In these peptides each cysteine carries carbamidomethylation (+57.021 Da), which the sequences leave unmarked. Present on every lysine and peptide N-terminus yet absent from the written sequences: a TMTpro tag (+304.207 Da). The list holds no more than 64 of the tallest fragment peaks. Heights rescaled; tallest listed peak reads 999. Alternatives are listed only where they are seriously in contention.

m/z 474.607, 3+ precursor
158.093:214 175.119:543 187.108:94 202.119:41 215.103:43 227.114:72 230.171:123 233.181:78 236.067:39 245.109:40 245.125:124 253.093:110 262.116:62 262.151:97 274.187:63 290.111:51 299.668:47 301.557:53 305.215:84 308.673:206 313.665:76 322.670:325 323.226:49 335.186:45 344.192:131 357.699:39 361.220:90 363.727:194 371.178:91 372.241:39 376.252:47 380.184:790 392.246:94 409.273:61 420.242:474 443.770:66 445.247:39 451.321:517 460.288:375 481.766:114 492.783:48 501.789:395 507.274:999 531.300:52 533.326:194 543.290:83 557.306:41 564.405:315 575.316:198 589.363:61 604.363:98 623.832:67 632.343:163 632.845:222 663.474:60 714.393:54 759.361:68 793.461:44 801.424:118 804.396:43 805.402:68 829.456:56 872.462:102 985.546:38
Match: DLASRDVVSR, very high, 99%
PTMs: only the fixed ones; Elemental formula: C53[13C]7H105N17[15N]2O20; Bonds covered: 8 of 9; Order not fixed by the main ion series: S4-R5
Interpreted peaks:
158.093,y1-NH3
175.119,y1
245.125,y2-NH3
262.151,y2
305.215,cleaved tag
344.192,y3-NH3
357.699,y6-NH3²⁺
361.220,y3
392.246,a1
420.242,b1
445.247,y8²⁺
460.288,y4
481.766,b6²⁺
492.783,y9-H2O²⁺
501.789,y9²⁺
531.300,b7²⁺
533.326,b2
557.306,y5-H2O
575.316,y5
604.363,b3
714.393,y6-NH3
801.424,y7-NH3
872.462,y8-NH3
985.546,y9-NH3

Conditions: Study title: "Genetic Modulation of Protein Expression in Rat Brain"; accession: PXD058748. The origin of the sample is Rattus norvegicus. Experimental condition: material: whole brain. enzyme=trypsin. The instrument was Orbitrap Fusion, and the fragmentation method was HCD.